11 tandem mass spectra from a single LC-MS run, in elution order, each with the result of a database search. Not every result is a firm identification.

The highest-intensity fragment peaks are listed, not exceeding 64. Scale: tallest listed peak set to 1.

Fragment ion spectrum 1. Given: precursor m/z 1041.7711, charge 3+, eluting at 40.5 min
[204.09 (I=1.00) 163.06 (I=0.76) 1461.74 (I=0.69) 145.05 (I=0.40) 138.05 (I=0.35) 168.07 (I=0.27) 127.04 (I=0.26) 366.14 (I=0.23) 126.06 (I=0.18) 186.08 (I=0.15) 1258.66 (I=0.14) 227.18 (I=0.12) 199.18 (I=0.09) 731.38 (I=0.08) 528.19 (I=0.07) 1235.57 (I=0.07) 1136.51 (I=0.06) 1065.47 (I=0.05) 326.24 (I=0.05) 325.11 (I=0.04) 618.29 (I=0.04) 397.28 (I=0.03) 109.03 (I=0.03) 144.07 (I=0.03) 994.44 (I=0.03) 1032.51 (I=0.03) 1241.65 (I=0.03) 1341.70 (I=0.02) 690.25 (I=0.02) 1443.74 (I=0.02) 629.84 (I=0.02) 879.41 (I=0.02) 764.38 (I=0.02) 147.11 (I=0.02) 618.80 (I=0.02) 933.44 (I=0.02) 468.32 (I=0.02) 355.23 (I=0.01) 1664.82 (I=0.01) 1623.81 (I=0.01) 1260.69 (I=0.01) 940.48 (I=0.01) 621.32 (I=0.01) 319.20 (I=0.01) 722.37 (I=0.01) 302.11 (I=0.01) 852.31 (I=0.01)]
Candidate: LIVAADDN[Glycan:HexNAc2Hex9]QTAK - 0.90
Annotation:
ox HexNAc: 204.09
Y1: 1461.74
ox HexNAc fragment: 138.05
ox HexNAc-2H2O: 168.07
ox HexHexNAc: 366.14
ox HexNAc-H2O: 186.08
Y0: 1258.66
b2: 227.18
a2: 199.18
Y1++: 731.38
ox Hex2HexNAc: 528.19
b3: 326.24
b4: 397.28
ox HexNAc fragment: 144.07
y10: 1032.51
Y0++: 629.84
y1: 147.11
y9: 933.44
b5: 468.32
int(IVAA): 355.23
Y2: 1664.82
b9: 940.48
y3: 319.20

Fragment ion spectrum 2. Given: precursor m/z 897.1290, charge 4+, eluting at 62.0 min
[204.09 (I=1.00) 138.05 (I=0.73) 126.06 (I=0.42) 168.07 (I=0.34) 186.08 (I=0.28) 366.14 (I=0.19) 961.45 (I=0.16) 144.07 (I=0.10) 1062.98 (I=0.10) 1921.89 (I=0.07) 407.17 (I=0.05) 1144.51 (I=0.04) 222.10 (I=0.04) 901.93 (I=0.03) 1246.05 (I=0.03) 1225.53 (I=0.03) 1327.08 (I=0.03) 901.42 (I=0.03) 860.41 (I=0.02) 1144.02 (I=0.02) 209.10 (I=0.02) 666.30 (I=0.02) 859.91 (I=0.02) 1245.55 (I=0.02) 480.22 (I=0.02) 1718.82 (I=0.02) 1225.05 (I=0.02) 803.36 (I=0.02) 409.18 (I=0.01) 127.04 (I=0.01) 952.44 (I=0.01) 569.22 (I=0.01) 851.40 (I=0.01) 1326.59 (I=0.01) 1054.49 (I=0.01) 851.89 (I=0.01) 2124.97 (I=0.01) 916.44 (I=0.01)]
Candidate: AHAEAWHLYN[Glycan:HexNAc6Hex4]STYR - 0.90
Annotation:
ox HexNAc: 204.09
ox HexNAc fragment: 138.05
ox HexNAc-2H2O: 168.07
ox HexNAc-H2O: 186.08
ox HexHexNAc: 366.14
Y1++: 961.45
ox HexNAc fragment: 144.07
Y2++: 1062.98
Y1: 1921.89
Y3++ M+1: 1144.51
Y0++ M+1: 860.41
Y3++: 1144.02
b2: 209.10
b6: 666.30
Y0++: 859.91
b5: 480.22
Y0: 1718.82
Y4++: 1225.05
b7: 803.36
b4: 409.18
Y2: 2124.97
b8: 916.44

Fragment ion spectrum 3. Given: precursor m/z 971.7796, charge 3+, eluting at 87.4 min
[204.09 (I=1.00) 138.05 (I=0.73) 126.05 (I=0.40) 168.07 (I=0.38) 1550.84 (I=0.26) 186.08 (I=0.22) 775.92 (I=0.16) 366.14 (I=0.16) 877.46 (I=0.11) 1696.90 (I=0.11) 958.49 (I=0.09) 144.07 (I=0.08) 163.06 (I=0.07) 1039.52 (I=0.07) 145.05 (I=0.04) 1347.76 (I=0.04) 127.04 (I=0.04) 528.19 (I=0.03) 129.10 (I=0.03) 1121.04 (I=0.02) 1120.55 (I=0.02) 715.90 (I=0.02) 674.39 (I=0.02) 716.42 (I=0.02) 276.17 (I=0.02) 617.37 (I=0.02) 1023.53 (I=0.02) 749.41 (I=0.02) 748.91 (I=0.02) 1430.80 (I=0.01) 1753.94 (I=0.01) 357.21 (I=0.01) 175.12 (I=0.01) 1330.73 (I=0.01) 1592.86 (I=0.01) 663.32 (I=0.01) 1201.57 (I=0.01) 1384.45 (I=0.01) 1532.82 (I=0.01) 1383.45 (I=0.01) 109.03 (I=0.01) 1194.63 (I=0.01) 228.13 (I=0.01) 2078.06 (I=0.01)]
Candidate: KLDFIVLN[Glycan:HexNAc3Hex5Fuc1]ETR - 0.90
Annotation:
ox HexNAc: 204.09
ox HexNAc fragment: 138.05
ox HexNAc-2H2O: 168.07
Y1: 1550.84
ox HexNAc-H2O: 186.08
Y1++: 775.92
ox HexHexNAc: 366.14
Y2++: 877.46
Y1+Fuc: 1696.90
Y3++: 958.49
ox HexNAc fragment: 144.07
Y4++: 1039.52
Y0: 1347.76
ox Hex2HexNAc: 528.19
Y5++: 1120.55
Y0++: 674.39
y2: 276.17
b5: 617.37
b3: 357.21
y1: 175.12
int(LN): 228.13

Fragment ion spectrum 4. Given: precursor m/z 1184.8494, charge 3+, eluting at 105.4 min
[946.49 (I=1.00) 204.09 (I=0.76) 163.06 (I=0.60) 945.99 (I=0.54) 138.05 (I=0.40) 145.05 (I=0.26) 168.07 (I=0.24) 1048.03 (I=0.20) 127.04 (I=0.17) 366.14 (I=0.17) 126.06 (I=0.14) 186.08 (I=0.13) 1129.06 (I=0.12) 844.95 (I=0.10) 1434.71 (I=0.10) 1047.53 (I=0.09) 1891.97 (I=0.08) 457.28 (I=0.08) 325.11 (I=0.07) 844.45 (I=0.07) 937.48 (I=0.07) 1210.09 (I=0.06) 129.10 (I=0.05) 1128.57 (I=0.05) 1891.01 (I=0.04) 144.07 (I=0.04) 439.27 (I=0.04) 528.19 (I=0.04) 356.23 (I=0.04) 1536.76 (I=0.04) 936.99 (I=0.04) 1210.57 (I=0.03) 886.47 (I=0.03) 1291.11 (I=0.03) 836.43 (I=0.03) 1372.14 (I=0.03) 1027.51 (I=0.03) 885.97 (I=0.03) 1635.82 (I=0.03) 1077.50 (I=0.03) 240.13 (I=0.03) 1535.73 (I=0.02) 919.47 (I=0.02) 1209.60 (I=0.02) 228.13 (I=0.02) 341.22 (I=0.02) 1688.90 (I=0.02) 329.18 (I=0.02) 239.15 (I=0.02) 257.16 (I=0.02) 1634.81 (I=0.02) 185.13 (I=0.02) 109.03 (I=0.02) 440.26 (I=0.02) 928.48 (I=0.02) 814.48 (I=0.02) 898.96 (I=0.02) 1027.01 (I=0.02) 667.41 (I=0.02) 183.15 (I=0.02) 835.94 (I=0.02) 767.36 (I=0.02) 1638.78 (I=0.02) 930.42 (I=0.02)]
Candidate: KQVTPLFFYFQN[Glycan:HexNAc2Hex9]R - 0.90
Annotation:
Y1++ M+1: 946.49
ox HexNAc: 204.09
Y1++: 945.99
ox HexNAc fragment: 138.05
ox HexNAc-2H2O: 168.07
Y2++ M+1: 1048.03
ox HexHexNAc: 366.14
ox HexNAc-H2O: 186.08
Y0++ M+1: 844.95
Y2++: 1047.53
b4: 457.28
Y0++: 844.45
ox HexNAc fragment: 144.07
b4-H2O: 439.27
ox Hex2HexNAc: 528.19
b3: 356.23
b2-NH3: 240.13
int(QV): 228.13
int(QVT): 329.18
b2-H2O: 239.15
b2: 257.16
b7: 814.48
b6: 667.41

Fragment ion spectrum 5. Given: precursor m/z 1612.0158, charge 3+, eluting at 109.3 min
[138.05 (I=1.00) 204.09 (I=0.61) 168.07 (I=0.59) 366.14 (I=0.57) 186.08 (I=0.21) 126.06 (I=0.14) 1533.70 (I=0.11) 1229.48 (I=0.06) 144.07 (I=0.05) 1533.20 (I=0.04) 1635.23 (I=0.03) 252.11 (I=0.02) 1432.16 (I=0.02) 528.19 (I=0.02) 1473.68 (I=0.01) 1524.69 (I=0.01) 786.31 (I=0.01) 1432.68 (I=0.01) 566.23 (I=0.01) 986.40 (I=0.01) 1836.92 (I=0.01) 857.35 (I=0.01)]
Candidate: unknown

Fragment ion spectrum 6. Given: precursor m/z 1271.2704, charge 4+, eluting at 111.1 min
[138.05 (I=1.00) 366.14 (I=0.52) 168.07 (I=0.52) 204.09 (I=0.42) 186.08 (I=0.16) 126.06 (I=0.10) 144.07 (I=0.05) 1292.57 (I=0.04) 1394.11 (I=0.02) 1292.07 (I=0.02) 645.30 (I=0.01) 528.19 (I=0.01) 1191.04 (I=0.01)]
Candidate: none found

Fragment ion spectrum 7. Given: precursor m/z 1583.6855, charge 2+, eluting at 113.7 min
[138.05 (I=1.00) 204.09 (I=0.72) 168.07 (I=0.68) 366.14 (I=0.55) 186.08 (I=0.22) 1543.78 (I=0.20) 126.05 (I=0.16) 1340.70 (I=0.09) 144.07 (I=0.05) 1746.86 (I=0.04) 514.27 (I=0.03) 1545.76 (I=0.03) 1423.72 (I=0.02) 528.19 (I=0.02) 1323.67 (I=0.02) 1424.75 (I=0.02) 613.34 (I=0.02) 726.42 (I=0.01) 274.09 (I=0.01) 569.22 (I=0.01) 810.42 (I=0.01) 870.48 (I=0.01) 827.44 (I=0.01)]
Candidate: GWLN[Glycan:HexNAc5Hex5]GSLVGFYK - 0.90
Annotation:
ox HexNAc fragment: 138.05
ox HexNAc: 204.09
ox HexNAc-2H2O: 168.07
ox HexHexNAc: 366.14
ox HexNAc-H2O: 186.08
Y1: 1543.78
Y0: 1340.70
ox HexNAc fragment: 144.07
Y2: 1746.86
y4: 514.27
ox Hex2HexNAc: 528.19
y5: 613.34
y6: 726.42
b8-NH3: 810.42
y8: 870.48
b8: 827.44

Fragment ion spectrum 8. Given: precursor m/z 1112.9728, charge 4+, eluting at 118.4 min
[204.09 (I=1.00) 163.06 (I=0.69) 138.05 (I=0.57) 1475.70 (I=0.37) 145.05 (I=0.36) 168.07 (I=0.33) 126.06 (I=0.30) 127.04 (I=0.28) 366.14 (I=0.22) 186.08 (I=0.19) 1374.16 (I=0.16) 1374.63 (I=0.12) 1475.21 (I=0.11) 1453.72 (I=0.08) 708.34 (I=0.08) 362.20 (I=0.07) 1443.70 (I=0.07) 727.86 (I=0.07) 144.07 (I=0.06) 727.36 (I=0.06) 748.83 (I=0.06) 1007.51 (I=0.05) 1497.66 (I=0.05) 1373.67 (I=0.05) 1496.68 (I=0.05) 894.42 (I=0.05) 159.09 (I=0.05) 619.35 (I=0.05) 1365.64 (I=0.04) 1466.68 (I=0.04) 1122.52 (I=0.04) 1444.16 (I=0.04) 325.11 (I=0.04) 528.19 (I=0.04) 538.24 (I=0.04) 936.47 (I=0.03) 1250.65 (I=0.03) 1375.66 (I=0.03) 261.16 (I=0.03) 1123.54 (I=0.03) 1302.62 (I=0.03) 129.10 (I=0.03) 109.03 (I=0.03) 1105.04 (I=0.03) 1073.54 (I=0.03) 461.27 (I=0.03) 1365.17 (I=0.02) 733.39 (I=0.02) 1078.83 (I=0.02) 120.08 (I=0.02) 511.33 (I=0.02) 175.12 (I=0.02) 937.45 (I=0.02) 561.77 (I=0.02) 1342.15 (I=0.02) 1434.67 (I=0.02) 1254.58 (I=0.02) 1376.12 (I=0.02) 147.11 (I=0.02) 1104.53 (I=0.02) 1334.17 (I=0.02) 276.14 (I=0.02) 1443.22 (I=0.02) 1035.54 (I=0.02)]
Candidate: unknown

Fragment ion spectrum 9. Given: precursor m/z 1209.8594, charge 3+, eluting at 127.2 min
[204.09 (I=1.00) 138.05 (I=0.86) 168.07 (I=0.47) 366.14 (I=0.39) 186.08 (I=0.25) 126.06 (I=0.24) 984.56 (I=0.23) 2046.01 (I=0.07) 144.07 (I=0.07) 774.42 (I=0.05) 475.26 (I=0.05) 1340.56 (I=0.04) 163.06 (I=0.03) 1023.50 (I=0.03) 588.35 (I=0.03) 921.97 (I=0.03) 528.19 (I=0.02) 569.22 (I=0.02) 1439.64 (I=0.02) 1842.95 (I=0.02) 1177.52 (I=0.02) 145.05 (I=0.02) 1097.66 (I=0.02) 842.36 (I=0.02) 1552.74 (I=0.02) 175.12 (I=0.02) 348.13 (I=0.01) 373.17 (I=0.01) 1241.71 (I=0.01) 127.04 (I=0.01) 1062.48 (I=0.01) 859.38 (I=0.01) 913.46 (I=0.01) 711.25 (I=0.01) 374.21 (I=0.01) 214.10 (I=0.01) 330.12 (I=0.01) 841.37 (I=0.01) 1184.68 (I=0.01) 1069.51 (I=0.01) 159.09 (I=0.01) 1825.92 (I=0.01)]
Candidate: WWDN[Glycan:HexNAc4Hex6]GSIPIWITAQR - 0.90
Annotation:
ox HexNAc: 204.09
ox HexNAc fragment: 138.05
ox HexNAc-2H2O: 168.07
ox HexHexNAc: 366.14
ox HexNAc-H2O: 186.08
y8: 984.56
Y1: 2046.01
ox HexNAc fragment: 144.07
y6: 774.42
y4: 475.26
Y1++: 1023.50
y5: 588.35
Y0++: 921.97
ox Hex2HexNAc: 528.19
Y0: 1842.95
y9: 1097.66
b7-NH3: 842.36
y1: 175.12
b2: 373.17
y11: 1241.71
b7: 859.38
y3: 374.21
b7-H2O: 841.37
y10: 1184.68
b9: 1069.51
immonium W: 159.09

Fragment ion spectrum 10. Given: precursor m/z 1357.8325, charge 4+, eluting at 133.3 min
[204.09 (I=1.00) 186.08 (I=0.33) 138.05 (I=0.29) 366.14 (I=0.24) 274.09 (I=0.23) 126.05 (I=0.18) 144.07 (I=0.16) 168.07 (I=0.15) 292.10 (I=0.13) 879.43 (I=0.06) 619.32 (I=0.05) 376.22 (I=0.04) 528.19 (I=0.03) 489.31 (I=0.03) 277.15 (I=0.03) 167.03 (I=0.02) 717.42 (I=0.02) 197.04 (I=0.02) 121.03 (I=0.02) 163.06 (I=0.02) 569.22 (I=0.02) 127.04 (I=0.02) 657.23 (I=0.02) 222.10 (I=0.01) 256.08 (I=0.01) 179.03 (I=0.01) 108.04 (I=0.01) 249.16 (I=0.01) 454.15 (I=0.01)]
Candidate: unassigned

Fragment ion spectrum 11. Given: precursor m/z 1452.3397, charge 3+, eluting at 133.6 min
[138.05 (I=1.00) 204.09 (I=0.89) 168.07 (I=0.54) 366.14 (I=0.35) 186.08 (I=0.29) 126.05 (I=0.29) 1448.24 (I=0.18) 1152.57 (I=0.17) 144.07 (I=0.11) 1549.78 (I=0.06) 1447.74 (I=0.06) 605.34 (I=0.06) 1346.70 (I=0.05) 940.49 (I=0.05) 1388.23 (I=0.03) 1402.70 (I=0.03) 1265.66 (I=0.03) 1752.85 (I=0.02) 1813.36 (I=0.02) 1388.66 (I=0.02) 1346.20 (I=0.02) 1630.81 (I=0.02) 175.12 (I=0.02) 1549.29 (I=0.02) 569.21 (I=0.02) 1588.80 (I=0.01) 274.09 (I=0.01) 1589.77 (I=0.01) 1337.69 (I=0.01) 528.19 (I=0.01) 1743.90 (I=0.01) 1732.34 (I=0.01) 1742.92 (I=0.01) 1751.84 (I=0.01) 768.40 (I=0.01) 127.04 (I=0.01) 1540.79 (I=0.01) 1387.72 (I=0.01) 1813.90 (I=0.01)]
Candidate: GILGLSN[Glycan:HexNAc5Hex4]ATIYWHIPDTAYPGIYR - 0.90
Annotation:
ox HexNAc fragment: 138.05
ox HexNAc: 204.09
ox HexNAc-2H2O: 168.07
ox HexHexNAc: 366.14
ox HexNAc-H2O: 186.08
Y1++ M+1: 1448.24
y10: 1152.57
ox HexNAc fragment: 144.07
Y1++: 1447.74
y5: 605.34
Y0++ M+1: 1346.70
y8: 940.49
y12: 1402.70
y11: 1265.66
y14 M+1: 1752.85
Y0++: 1346.20
y1: 175.12
Y2++: 1549.29
y13: 1588.80
ox Hex2HexNAc: 528.19
y14: 1751.84
y6: 768.40

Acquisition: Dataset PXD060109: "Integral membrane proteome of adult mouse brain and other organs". Sample origin: Mus musculus. Sample details: genotype: wild type; material: intestine; extract: integral membrane fraction (carbonate-extracted); time: adult. Digested with trypsin.